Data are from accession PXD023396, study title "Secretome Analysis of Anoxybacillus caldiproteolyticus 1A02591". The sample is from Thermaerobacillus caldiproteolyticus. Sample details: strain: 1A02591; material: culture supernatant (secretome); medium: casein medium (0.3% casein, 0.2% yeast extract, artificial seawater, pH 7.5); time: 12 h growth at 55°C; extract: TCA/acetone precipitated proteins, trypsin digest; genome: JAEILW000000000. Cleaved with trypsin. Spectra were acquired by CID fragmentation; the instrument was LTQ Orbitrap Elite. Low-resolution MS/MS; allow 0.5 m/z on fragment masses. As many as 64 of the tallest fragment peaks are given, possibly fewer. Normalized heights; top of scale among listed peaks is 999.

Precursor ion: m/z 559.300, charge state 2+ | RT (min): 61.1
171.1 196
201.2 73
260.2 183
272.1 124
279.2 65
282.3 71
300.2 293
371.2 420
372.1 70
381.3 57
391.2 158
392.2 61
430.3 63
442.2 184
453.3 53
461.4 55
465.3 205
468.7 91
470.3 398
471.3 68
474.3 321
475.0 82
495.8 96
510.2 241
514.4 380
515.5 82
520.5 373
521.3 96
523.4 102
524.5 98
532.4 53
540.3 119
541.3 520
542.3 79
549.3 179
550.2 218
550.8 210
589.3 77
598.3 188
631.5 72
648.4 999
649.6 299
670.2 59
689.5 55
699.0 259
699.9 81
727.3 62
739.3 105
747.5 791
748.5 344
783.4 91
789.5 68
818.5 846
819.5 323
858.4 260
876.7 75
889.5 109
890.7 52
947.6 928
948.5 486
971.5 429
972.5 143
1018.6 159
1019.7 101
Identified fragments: y2 260.2; y3 391.2; y4 520.5; y5 648.4; y6 747.5; y7 818.5; y8 947.6; y8++ 474.3; y9 1018.6; b2 171.1; b3 300.2; b4 371.2; b5 470.3; b6 598.3; b7 727.3; b8 858.4; b9 971.5; y5-NH3 631.5; y8-H2O++ 465.3; b3-H2O 282.3; b5-NH3 453.3; a3 272.1; precursor-H2O++ 550.2; b4 isotope 372.1; b5 isotope 471.3; y4 isotope 521.3; y5 isotope 649.6; y6 isotope 748.5; y7 isotope 819.5; y8 isotope 948.5; b9 isotope 972.5; y9 isotope 1019.7
Putative peptide: VAEAVQEMIK (confidence 99%)
PTMs: none | Chemical formula: C48H84N12O16S | Theoretical neutral mass: 1116.5849 Da | Explained intensity: 71% | Cleavages seen: 9 of 9 | Protein: Oligopeptide transport system substrate-binding protein (HNR31_002944, A0A7V9Z8X6) | Organism: Thermaerobacillus caldiproteolyticus | Precursor neutral mass: 1116.585 Da